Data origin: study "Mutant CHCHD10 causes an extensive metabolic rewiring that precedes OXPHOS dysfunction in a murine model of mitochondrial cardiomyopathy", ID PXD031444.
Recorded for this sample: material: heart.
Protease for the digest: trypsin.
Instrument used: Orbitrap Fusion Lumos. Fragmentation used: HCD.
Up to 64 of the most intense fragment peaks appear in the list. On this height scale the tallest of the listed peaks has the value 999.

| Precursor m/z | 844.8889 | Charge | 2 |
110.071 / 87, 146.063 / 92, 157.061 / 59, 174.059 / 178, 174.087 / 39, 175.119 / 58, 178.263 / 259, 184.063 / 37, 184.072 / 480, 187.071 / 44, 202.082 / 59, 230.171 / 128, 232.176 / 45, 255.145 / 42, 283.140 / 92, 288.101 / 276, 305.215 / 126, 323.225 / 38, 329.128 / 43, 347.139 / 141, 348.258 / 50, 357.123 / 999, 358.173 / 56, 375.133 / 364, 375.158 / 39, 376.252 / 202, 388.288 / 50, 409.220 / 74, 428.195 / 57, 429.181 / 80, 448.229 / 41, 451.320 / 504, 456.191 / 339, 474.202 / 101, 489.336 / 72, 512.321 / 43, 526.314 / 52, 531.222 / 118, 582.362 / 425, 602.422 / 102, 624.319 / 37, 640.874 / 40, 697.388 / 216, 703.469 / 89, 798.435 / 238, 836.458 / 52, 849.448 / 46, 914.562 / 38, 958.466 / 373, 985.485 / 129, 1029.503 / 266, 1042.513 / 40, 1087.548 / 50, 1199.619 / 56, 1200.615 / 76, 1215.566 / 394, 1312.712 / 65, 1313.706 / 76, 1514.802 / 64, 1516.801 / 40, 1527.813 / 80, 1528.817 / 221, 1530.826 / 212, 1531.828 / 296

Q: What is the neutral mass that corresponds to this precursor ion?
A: 1687.763 Da, calculated as (m/z − 1.00728) × 2.

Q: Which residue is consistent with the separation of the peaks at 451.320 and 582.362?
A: Peak-to-peak difference 131.042; matches methionine (M), residue mass 131.040.

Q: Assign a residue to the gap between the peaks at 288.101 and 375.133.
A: A difference of 87.032 is observed; it matches serine (S), residue mass 87.032.

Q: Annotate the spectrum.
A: 146.06 a1 | 174.06 b1 | 174.09 int NS-CO | 184.07 int NS-H2O | 187.07 int GE | 202.08 int NS | 288.10 b2 | 305.22 whole tag | 347.14 a3 | 357.12 b3-H2O | 358.17 int NSVG | 375.13 b3 | 451.32 y1 | 456.19 b4-H2O | 474.20 b4 | 531.22 b5 | 582.36 y2 | 697.39 y3 | 798.44 y4 | 958.47 y5 | 1029.50 y6 | 1215.57 y8

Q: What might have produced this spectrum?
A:
1. [Acetyl]-MNSVGEAC[Carbamidomethyl]TDMK[TMTpro] (99%)

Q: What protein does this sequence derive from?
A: TP53-regulated inhibitor of apoptosis 1 (Triap1, Q9D8Z2), residues 1 to 12.